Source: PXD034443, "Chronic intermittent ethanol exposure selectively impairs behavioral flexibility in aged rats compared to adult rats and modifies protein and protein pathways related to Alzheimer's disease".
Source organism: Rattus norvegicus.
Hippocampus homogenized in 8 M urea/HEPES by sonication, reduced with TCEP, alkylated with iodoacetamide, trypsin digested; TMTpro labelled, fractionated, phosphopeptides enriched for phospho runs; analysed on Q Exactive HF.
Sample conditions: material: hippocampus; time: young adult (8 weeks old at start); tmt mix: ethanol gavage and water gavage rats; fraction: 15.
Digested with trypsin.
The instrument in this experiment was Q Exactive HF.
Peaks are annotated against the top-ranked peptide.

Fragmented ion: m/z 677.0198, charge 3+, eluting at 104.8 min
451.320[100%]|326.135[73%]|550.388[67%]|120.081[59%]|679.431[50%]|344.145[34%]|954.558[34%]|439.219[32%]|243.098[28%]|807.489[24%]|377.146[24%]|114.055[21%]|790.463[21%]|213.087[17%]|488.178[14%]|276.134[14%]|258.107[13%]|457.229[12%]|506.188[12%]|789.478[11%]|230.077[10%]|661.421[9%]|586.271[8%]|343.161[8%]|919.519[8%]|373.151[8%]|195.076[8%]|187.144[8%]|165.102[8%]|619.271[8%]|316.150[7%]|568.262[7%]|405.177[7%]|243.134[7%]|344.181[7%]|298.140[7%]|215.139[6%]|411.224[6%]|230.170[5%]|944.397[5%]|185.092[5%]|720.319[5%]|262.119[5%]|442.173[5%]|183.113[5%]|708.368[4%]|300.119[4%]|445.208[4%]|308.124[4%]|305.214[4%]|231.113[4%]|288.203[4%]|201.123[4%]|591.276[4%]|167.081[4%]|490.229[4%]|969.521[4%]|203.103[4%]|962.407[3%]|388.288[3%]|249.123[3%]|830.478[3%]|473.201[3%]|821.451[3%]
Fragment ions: 114.055 b1, 120.081 imm. F, 187.144 int(TL-CO), 215.139 int(TL), 230.077 int(ND), 243.098 b2, 243.134 int(LE), 258.107 int(QE), 262.119 int(FN), 276.134 int(FQ), 305.214 intact tag, 316.150 a3, 326.135 b3-H2O, 343.161 int(NDI), 344.145 b3, 344.181 int(ETL), 377.146 int(FND), 405.177 int(FQE), 439.219 b4-H2O, 451.320 y1, 457.229 b4, 490.229 int(FNDI), 506.188 int(EFND), 550.388 y2, 568.262 b5-H2O, 586.271 b5, 661.421 y3-H2O, 679.431 y3, 789.478 y4-H2O, 790.463 y4-NH3, 807.489 y4, 944.397 b8-H2O, 954.558 y5, 962.407 b8
Hits: {"(ac)-AETLEFNDIFQEVK(tmtpro)": "confident, 99%"}
Modified residues: acetylation on the N-terminus and a TMTpro tag on K14 | Formula: C86[13C]7H142N18[15N]2O30 | Calculated monoisotopic mass: 2028.0376 Da | Explained intensity: 81% | Bond coverage: 11 of 13 | From protein: FACT complex subunit SSRP1 (Ssrp1, Q04931) | Order not shown by the fragments: F6-D8